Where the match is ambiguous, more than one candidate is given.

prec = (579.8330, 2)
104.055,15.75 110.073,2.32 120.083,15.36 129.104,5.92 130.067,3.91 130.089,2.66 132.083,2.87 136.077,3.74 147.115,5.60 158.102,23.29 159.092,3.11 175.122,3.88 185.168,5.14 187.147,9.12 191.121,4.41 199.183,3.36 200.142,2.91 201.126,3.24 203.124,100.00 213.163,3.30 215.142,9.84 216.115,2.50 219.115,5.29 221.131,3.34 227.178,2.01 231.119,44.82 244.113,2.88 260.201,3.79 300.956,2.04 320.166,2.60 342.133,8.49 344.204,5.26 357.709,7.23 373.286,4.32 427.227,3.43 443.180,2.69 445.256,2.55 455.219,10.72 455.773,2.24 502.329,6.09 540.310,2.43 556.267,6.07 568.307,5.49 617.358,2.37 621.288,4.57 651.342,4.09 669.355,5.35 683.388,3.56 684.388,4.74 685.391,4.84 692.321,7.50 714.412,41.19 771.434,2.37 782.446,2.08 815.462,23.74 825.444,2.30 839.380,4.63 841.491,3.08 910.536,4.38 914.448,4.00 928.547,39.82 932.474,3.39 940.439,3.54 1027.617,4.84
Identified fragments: 147.115 = y1 +K; 260.201 = y2 +L; 373.286 = y3 +I; 502.329 = y4 +E; 617.358 = y5 +D; 714.412 = y6 +P; 357.709 = y6^2; 815.462 = y7 +T; 928.547 = y8 +L; 1027.617 = y9 +V; 231.119 = b2 +MV; 344.204 = b3 +L; 445.256 = b4 +T; 129.104 = y1-H2O; 130.089 = y1-NH3; 910.536 = y8-H2O; 455.773 = y8-H2O^2; 203.124 = a2; 185.168 = int. VL-CO; 187.147 = int. LT-CO; 199.183 = int. IL-CO; 213.163 = int. VL; 215.142 = int. LT; 227.178 = int. IL; 342.133 = int. PDE; 427.227 = int. LTPD; 443.180 = int. TPDE; 455.219 = int. PDEI; 568.307 = int. PDEIL; 104.055 = immonium M
Suggested sequence: MVLTPDEILK
Match probability: 0.99
Could also be: none found
Chemical formula: C52H91N11O16S; Calculated monoisotopic mass: 1157.6366 Da; Precursor mass error: +12.8 ppm; Order taken from the database: none

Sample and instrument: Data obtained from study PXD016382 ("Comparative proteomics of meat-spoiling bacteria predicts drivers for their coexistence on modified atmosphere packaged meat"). Sample conditions: material: bacterial cells; medium: meat simulation medium; time: exponential growth phase. The peptides come from proteins digested with trypsin. The peptide ions were fragmented by HCD; the mass spectrometer was Q Exactive HF-X.